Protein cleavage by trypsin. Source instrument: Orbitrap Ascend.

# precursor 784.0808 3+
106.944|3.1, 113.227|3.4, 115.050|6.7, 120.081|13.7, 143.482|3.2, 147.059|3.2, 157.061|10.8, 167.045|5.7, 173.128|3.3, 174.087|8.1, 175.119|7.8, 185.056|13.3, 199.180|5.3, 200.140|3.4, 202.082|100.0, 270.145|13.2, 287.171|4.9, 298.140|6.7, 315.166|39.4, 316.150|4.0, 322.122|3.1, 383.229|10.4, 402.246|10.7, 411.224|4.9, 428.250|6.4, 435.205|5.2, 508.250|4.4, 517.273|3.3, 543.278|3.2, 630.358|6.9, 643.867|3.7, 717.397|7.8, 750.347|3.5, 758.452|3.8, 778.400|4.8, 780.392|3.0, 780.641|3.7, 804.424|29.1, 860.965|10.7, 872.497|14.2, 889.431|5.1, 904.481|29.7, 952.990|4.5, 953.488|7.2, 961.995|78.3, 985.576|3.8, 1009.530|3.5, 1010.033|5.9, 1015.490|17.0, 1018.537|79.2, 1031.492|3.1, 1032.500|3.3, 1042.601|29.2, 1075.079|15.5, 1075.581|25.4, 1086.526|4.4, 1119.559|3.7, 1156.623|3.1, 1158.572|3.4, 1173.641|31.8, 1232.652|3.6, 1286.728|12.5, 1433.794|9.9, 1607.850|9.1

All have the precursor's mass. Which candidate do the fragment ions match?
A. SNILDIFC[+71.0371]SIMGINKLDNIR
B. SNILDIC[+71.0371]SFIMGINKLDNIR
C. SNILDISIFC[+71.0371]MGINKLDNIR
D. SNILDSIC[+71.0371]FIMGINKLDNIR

Pick D, SNILDSIC[+71.0371]FIMGINKLDNIR. Matched ions (b and y): 19 for A, 21 for B, 19 for C and 24 for D.

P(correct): 90%
Fragment assignments: 202.082 is b2, 1018.537 is y17++, 961.995 is y16++, 315.166 is b3, 1173.641 is y10, 904.481 is y15++, 1042.601 is y9, 804.424 is y13++, 1075.581 is y18++ iso1, 1075.079 is y18++, 872.497 is y7, 120.081 is immonium F, 185.056 is b2-NH3, 1286.728 is y11, 402.246 is y3, 860.965 is y14++, 1433.794 is y12, 1607.850 is y13, 174.087 is a2, 717.397 is y12++, 175.119 is y1, 953.488 is y16-NH3++, 630.358 is y5, 298.140 is b3-NH3, 428.250 is b4, 1010.033 is y17-NH3++, 435.205 is int IC[+71.0371]F, 287.171 is a3, 411.224 is b4-NH3, 778.400 is precursor-NH3+++, 952.990 is y16-H2O++, 316.150 is int LDS, 758.452 is y6, 985.576 is y8, 643.867 is y11++, 1009.530 is y17-H2O++, 517.273 is y4, 543.278 is b5, 322.122 is int C[+71.0371]F, 1156.623 is y10-NH3